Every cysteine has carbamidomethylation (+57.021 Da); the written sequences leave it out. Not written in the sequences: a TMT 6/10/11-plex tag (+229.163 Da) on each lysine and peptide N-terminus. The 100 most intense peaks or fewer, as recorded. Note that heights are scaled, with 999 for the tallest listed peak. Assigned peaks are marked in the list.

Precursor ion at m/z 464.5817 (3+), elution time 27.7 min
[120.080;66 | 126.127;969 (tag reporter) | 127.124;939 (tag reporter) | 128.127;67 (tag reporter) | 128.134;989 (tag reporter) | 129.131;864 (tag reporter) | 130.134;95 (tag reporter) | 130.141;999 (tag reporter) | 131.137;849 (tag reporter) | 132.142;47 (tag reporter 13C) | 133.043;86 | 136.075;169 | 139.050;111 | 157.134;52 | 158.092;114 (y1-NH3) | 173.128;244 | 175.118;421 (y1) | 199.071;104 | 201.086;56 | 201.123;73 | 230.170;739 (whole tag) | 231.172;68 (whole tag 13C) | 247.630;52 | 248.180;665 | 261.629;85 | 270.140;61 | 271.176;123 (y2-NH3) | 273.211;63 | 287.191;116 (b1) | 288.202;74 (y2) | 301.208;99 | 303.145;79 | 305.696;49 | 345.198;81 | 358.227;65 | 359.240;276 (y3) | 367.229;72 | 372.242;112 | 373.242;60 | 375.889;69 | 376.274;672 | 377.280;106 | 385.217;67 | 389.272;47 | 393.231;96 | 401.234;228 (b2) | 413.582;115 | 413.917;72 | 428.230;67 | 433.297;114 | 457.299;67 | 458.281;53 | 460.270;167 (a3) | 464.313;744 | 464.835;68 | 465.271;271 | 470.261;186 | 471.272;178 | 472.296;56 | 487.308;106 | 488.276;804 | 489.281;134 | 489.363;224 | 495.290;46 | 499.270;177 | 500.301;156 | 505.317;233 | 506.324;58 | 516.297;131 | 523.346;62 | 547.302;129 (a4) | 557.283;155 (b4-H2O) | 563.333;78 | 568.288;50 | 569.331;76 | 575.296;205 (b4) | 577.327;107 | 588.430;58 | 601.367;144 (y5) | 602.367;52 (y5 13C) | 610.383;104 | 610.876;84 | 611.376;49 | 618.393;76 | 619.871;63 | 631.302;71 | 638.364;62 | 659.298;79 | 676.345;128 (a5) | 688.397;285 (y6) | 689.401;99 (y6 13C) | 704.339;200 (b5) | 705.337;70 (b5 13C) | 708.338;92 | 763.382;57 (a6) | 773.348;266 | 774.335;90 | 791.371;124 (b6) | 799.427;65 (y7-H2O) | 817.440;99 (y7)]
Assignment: GNSSESIEAIR, 0.99
Molecular formula: C54[13C]4H99N16[15N]O22
Monoisotopic mass: 1390.7255 Da
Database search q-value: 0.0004
From protein: Dynamin-like GTPase OPA1, mitochondrial (OPA1, O60313)
Position in protein: 506-516
Protein's organism: Homo sapiens

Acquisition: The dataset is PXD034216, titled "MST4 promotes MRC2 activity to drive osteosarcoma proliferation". Organism(s): Homo sapiens. The study examines how the kinase MST4 drives osteosarcoma cell proliferation. SaOS-2 osteosarcoma cells overexpressing MST4 were compared with empty-vector control cells (three dish replicates each) by TMT-labelled quantitative proteomics, with follow-up PRM validation and siRNA knockdown of candidate proteins. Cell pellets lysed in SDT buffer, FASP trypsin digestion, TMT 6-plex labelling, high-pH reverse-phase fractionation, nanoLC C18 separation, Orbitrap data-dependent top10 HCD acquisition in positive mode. Sample details: strain: SaOS-2; material: osteosarcoma cells; tmt mix: MST4 overexpression and empty vector control, three replicates each. Digested with trypsin. For these measurements the instrument was Orbitrap Fusion and fragmentation was done by HCD.